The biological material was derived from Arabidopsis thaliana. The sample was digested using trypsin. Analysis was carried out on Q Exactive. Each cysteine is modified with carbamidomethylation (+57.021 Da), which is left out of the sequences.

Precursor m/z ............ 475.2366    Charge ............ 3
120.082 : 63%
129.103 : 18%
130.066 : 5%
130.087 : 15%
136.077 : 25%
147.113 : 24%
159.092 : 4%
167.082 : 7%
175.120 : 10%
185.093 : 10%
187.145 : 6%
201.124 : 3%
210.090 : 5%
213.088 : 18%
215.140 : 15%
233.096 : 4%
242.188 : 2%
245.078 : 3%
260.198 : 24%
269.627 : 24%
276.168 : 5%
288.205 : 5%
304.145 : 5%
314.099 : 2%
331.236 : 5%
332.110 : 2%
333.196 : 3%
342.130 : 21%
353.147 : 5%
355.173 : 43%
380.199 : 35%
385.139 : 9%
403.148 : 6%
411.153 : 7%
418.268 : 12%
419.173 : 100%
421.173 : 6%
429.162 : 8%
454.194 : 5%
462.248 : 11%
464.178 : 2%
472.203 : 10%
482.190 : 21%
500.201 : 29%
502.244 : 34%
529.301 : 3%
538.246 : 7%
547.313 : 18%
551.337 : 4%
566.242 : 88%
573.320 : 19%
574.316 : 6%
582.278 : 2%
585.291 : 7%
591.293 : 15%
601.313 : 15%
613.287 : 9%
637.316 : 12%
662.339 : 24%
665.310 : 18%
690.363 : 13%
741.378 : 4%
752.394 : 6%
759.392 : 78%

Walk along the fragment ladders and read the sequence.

The neutral mass of the precursor (m/z 475.2366, 3+) is 1422.688 Da.

y fragments, read from the C-terminus, starting with one water and one proton (19.018):
y1 147.113: +128.095 = K
y2 260.198: +113.085 = L/I
y3 331.236: +71.038 = A
y4 418.268: +87.032 = S
y5 547.313: +129.045 = E
y6 662.339: +115.026 = D
y7 759.392: +97.053 = P
Step from the last y ion to MH+: 664.30 = residues not identified by this step

b ions in order from the N-terminus, measured from a proton (1.007):
b2 304.145: +303.138 = maybe M(+15.99) + R; order not shown
b3 419.173: +115.028 = D
b4 566.242: +147.069 = F
b5 665.310: +99.068 = V

These singly charged ions give only part of the sequence: {303.138}DFVPDESALK. Leu and Ile weigh the same, so both are written L.

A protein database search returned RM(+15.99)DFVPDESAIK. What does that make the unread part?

RM(+15.99) accounts for the 303.138 gap (calc. 303.137).
The whole peptide comes to 1422.681 Da, against 1422.688 measured.

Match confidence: 99%
Matched peaks: imm. F = 120.08 | y1-H2O = 129.10 | y1-NH3 = 130.09 | y1 = 147.11 | internal PD-CO = 185.09 | y4-NH3(2+) = 201.12 | b3(2+) = 210.09 | internal PD = 213.09 | y2-H2O = 242.19 | internal DE = 245.08 | y2 = 260.20 | b2 = 304.15 | internal DES-H2O = 314.10 | y3 = 331.24 | internal DES = 332.11 | internal PDE = 342.13 | b3-CH4SO = 355.17 | y7(2+) = 380.20 | internal DESA = 403.15 | y4 = 418.27 | b3 = 419.17 | internal PDES = 429.16 | internal PDESA = 500.20 | b4-CH4SO = 502.24 | y5-H2O = 529.30 | a4 = 538.25 | y5 = 547.31 | b4 = 566.24 | b5-CH4SO = 601.31 | internal PDESAI = 613.29 | a5 = 637.32 | y6 = 662.34 | b5 = 665.31 | y7-H2O = 741.38 | y7 = 759.39